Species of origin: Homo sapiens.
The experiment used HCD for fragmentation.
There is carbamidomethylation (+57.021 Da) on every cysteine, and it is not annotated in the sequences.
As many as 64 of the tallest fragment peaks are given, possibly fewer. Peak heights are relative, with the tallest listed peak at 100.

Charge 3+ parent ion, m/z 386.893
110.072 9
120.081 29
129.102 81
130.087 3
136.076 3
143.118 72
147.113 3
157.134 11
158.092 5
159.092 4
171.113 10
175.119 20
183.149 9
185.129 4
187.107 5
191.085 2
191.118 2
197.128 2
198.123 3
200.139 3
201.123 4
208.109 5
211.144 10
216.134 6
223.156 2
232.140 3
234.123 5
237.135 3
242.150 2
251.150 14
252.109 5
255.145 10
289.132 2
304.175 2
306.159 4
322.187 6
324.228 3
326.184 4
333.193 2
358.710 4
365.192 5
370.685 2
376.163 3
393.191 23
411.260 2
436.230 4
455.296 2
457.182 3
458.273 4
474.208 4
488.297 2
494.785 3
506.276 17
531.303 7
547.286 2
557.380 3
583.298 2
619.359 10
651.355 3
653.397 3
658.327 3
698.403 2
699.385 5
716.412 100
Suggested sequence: GLGSKPLISMR
Match probability: 99%
Modified residues: none
Explained intensity: 55%
Protein match: Butyrophilin subfamily 2 member A1 (BTN2A1, Q7KYR7)
Observed mass: 1157.657 Da
Peak labels: 143.118 [a2]; 158.092 [y1-NH3]; 171.113 [b2]; 175.119 [y1]; 183.149 [int. PL-CO]; 198.123 [int. SK-H2O]; 200.139 [a3]; 201.123 [int. IS]; 211.144 [int. PL]; 216.134 [int. SK]; 289.132 [y2-NH3]; 306.159 [y2]; 324.228 [int. PLI]; 358.710 [y6^2]; 376.163 [y3-NH3]; 393.191 [y3]; 411.260 [int. PLIS]; 494.785 [y9^2]; 506.276 [y4]; 619.359 [y5]; 653.397 [b7]; 698.403 [y6-H2O]; 699.385 [y6-NH3]; 716.412 [y6]